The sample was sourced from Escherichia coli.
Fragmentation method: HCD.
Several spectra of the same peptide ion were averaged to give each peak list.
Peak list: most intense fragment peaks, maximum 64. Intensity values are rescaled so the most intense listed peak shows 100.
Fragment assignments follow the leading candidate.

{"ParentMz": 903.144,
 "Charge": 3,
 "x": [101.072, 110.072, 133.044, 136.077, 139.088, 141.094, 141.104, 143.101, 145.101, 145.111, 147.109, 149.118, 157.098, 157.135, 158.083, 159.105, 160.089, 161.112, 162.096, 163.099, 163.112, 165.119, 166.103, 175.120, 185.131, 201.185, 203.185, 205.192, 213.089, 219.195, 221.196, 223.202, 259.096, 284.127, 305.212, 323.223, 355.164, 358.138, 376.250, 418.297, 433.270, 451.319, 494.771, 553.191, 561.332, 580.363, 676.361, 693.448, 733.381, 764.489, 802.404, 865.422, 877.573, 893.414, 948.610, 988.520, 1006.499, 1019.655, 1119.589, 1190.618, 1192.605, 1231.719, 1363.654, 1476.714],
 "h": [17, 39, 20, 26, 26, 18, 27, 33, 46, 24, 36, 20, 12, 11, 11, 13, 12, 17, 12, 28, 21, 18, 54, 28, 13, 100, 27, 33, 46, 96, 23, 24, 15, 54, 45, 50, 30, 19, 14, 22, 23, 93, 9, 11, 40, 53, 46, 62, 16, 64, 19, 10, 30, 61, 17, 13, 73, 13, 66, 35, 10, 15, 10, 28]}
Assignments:
451.319,y1 +K[iTRAQ8plex]
580.363,y2 +E
693.448,y3 +L
764.489,y4 +A
877.573,y5 +L
948.610,y6 +A
1019.655,y7 +A
1231.719,y9 +PD
433.270,b2 +[iTRAQ8plex]-GA
561.332,b3 +Q
676.361,b4 +N[Deamidated]
733.381,b5 +G
893.414,b6 +C[Carbamidomethyl]
1006.499,b7 +I
1119.589,b8 +I
1190.618,b9 +A
1476.714,b12 +GDN
865.422,a6
284.127,PDA internal
355.164,PDAA internal
358.138,AGDN internal
101.072,imm. Q
133.044,imm. C(cam)
305.212,tag ion
First choice: [iTRAQ8plex]-GAQN[Deamidated]GC[Carbamidomethyl]IIAGDNPDAALALEK[iTRAQ8plex]
Estimated probability: 99%
Modifications: an iTRAQ 8-plex tag on the N-terminus, deamidation on N4, carbamidomethylation on C6 and an iTRAQ 8-plex tag on K21; Chemical formula: C101[13C]14H191N31[15N]2O39S; Calculated mass: 2706.4108 Da; Matched intensity: 46%; Cleavages seen: 16 of 20; Protein match: Carbamoyl phosphate synthase small chain (carA, P0A6F1); Position in protein: 126-146; Species: Escherichia coli; Residues the ladder does not order: G1-A2, G10-N12, P13-D14